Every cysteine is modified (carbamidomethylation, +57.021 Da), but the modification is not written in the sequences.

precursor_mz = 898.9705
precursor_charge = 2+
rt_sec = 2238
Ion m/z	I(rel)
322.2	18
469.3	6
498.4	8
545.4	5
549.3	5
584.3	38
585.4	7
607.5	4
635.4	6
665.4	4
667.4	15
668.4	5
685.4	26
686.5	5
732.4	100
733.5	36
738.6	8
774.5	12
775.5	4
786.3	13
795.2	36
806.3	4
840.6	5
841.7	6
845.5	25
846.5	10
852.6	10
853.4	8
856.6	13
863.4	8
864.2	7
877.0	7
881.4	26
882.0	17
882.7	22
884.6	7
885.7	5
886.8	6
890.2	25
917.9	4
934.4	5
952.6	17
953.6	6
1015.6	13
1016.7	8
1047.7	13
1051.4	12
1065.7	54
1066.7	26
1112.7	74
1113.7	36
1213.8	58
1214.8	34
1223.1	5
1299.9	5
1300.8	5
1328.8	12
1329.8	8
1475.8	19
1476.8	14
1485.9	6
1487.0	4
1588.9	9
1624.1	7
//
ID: AHLFDTPGLLPHWHR
Chance of being right: 99%
Runners-up: -
Monoisotopic mass: 1795.9271 Da | Precursor mass error: -0.3 ppm | Explained intensity: 79% | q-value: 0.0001 | Protein: Uncharacterized protein (Tb06.4M18.770, Q584S1) | Location: 650-664 | Organism: Trypanosoma brucei | Observed mass: 1795.926 Da | Order taken from the database: G8-L9, H14-R15
Peak labels: 498.4 (y(3)); 635.4 (y(4)); 732.4 (y(5)); 845.5 (y(6)); 1015.6 (y(8)); 1112.7 (y(9)); 1213.8 (y(10)); 607.5 (y(10)++); 1328.8 (y(11)); 1475.8 (y(12)); 738.6 (y(12)++); 1588.9 (y(13)); 795.2 (y(13)++); 863.4 (y(14)++); 322.2 (b(3)); 469.3 (b(4)); 584.3 (b(5)); 685.4 (b(6)); 952.6 (b(9)); 1065.7 (b(10)); 1299.9 (b(12)); 1485.9 (b(13)); 667.4 (b(6)-H2O); 1047.7 (b(10)-H2O); 890.2 (p-H2O++); 585.4 (b(5) M+1); 668.4 (b(6)-H2O M+1); 686.5 (b(6) M+1); 733.5 (y(5) M+1); 846.5 (y(6) M+1); 953.6 (b(9) M+1); 1016.7 (y(8) M+1); 1066.7 (b(10) M+1); 1113.7 (y(9) M+1); 1214.8 (y(10) M+1); 1300.8 (b(12) M+1); 1329.8 (y(11) M+1); 1476.8 (y(12) M+1); 1487.0 (b(13) M+1)

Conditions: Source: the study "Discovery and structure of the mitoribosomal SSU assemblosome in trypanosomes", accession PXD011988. Material from Trypanosoma brucei brucei TREU927 was analysed. Recorded for this sample: strain: TREU927; material: affinity-purified mitoribosomal small subunit assembly intermediate. Digestion: trypsin. Instrument for these spectra: LTQ Orbitrap Elite. Fragment m/z values are accurate only to about 0.5.